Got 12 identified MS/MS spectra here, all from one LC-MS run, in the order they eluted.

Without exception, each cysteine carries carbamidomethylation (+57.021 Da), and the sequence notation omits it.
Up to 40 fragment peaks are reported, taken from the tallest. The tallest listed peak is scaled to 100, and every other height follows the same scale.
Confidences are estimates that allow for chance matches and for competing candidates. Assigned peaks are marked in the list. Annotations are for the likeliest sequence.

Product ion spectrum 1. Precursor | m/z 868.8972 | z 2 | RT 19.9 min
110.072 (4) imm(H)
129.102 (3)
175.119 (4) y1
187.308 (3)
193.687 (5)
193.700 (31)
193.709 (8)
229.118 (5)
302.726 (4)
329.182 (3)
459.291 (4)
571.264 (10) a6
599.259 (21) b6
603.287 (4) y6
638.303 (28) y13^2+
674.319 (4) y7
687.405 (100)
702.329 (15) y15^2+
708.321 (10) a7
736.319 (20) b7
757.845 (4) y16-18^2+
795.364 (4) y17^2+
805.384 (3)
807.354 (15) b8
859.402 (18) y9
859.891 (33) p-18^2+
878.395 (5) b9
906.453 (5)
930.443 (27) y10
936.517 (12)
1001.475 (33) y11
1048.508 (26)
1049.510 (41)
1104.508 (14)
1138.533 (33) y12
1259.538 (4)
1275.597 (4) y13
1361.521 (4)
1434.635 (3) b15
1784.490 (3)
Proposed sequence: FGQ(+0.98)GAHHAAGQAGNEAGR 99%

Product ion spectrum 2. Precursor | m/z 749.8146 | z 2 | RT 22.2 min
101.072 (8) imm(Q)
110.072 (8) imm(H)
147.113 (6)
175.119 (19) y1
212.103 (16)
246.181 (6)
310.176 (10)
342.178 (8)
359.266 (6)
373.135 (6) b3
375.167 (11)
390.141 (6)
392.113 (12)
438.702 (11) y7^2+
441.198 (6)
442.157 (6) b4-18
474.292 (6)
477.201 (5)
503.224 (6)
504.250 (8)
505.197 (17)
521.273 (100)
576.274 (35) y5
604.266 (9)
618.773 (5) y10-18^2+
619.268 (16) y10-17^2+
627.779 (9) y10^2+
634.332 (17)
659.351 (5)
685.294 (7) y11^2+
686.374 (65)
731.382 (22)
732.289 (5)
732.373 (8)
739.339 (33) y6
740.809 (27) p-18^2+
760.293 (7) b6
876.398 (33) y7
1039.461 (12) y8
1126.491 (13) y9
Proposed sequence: Q(+0.98)DQSYHYGQTDR 99%

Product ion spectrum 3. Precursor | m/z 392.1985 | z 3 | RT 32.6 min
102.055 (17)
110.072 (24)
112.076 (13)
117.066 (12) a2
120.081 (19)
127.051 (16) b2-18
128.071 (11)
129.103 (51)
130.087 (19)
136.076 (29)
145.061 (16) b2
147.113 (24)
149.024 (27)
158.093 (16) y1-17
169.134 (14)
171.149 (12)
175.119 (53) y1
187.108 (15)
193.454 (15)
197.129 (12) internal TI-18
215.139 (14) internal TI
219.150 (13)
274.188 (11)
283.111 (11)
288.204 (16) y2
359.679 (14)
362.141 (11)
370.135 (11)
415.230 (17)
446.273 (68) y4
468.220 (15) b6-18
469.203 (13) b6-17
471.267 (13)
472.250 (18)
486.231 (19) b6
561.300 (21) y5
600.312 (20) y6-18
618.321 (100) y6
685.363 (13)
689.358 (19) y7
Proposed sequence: GSGVNAAGDGTIR 99%

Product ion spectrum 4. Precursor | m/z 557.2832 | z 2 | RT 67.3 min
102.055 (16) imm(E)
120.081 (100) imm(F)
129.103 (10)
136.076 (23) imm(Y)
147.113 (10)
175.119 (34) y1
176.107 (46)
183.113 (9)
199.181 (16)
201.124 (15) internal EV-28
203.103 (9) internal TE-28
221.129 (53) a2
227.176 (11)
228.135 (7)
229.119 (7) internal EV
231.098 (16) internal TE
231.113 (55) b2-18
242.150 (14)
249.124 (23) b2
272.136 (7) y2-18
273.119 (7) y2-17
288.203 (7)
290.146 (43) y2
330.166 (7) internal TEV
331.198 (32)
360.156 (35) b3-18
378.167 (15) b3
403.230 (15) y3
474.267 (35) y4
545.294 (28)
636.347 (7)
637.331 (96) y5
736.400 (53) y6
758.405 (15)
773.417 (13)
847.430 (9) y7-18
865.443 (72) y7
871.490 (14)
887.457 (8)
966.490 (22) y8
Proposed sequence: FTEVYAIN(+0.98)R 99%

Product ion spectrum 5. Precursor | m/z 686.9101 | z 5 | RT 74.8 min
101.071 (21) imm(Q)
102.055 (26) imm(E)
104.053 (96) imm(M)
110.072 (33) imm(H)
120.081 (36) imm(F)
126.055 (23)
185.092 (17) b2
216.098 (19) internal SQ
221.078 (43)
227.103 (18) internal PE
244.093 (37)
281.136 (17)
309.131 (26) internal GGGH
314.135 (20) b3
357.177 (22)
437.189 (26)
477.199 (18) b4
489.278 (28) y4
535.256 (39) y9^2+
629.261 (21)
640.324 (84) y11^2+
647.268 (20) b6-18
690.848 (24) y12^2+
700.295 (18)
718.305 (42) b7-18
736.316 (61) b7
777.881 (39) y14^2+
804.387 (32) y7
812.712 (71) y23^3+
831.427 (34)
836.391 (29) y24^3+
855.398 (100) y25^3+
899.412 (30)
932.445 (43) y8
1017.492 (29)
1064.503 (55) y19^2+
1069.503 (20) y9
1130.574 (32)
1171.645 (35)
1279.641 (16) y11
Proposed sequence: SPEYSTAMGAGGGHPEAFESSTPLHQAEDSQVR 90%

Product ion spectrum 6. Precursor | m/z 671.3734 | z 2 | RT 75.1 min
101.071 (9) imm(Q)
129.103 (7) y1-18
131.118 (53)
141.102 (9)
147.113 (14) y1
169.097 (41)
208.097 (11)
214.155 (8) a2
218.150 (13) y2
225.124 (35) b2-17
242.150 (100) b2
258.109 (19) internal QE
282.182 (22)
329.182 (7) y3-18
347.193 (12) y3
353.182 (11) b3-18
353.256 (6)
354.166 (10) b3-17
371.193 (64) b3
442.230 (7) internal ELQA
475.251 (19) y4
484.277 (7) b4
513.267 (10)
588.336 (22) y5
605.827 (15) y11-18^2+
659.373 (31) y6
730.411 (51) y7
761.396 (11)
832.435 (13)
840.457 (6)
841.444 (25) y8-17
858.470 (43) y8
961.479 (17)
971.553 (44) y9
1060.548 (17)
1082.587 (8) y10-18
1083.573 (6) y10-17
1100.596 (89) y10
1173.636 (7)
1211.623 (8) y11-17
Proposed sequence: LQELQAALQQ(+0.98)AK 95%; alternatively LQELQAALQ(+0.98)QAK 5%
These differ only in where the modification sits.

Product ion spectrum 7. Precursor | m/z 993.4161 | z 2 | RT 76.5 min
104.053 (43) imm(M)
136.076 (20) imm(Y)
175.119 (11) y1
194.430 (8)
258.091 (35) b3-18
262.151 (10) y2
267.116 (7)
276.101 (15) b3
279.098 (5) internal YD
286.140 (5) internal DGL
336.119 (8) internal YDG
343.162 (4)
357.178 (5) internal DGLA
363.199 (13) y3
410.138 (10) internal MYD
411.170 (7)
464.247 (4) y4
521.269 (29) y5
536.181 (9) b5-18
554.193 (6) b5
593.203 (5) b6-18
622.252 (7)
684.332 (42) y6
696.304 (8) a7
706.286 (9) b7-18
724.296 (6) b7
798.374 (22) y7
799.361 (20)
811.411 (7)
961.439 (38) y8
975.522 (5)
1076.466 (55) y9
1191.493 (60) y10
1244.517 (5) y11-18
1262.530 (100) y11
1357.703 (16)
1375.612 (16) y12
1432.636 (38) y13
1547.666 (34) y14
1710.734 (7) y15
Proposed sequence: GSMYDGLADN(+0.98)YNYGTTSR 95%

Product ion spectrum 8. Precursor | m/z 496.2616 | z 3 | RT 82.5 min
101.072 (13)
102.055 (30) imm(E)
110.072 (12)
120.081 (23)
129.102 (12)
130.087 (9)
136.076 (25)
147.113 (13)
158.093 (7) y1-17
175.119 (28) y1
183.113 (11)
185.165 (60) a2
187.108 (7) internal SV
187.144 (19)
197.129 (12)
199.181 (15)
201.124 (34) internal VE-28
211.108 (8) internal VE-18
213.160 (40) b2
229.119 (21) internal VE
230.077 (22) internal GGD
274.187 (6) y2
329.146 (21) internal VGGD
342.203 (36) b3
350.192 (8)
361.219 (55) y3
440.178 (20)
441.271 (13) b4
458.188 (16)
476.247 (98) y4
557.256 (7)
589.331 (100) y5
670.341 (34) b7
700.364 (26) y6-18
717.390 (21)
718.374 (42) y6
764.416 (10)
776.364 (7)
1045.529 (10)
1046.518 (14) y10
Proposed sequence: LVEVGGDVQ(+0.98)LDSVR 95%

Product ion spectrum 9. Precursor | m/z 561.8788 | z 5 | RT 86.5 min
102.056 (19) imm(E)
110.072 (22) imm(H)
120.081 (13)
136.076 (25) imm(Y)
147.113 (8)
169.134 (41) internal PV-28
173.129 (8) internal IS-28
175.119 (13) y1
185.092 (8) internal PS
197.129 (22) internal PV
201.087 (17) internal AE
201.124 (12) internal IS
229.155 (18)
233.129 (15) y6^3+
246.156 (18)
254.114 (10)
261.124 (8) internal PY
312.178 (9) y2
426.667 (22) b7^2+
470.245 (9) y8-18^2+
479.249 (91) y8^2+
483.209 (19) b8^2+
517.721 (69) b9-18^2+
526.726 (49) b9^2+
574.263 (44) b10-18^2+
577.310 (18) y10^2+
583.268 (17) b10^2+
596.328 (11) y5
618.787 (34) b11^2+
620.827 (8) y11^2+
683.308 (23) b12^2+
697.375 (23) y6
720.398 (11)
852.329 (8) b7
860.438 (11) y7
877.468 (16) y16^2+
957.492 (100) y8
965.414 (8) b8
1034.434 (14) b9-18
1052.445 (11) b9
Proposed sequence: HPSHDYDISLAELSSPVPYTNAVHR 99%

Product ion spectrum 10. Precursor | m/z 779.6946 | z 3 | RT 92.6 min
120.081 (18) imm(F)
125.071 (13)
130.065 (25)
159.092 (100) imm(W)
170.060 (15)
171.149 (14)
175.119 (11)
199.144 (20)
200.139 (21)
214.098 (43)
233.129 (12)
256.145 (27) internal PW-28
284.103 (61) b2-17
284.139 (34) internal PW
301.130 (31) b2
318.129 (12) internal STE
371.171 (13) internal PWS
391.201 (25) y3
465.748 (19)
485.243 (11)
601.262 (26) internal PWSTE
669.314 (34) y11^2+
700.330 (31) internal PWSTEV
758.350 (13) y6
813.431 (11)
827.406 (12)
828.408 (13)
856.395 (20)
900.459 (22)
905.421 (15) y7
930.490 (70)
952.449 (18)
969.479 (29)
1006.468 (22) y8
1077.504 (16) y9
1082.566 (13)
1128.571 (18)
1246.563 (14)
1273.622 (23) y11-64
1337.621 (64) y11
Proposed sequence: WNPWSTEVPYATFTEHPM(+15.99)K 90%

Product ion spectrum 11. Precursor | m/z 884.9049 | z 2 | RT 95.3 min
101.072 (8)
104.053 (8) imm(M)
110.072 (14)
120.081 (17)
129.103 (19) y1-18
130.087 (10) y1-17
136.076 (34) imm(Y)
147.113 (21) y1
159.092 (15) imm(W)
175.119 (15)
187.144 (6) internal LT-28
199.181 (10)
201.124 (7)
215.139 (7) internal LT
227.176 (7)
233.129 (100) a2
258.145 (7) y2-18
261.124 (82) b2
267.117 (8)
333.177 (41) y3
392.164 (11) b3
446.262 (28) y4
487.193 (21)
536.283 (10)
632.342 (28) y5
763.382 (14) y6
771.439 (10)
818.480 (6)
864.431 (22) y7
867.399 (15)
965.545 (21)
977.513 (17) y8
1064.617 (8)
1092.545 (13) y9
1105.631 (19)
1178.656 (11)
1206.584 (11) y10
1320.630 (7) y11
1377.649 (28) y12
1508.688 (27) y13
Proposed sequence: PYMGNNDLTMWLGEK 99%

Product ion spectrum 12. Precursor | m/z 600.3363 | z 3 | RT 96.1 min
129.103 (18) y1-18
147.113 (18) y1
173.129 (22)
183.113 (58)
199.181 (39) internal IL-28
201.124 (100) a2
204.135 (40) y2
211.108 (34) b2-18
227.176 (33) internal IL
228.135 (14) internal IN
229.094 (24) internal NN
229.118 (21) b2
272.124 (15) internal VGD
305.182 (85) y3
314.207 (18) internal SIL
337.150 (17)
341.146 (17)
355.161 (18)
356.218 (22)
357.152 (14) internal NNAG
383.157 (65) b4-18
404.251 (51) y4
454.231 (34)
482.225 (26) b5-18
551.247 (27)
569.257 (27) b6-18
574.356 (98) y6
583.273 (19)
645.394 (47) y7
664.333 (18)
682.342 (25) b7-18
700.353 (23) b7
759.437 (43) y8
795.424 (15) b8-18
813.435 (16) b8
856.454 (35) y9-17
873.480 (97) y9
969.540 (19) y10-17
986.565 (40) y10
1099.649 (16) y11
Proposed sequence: EVGDVSILINNAGIVTGK 99%

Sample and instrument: Origin (species): Homo sapiens. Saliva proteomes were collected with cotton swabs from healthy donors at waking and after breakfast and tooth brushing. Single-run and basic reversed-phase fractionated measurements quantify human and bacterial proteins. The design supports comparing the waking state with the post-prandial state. Conditions of this sample: material: saliva; clinical group: healthy; fraction: 3. Protease used: trypsin. MS/MS fragmentation: HCD.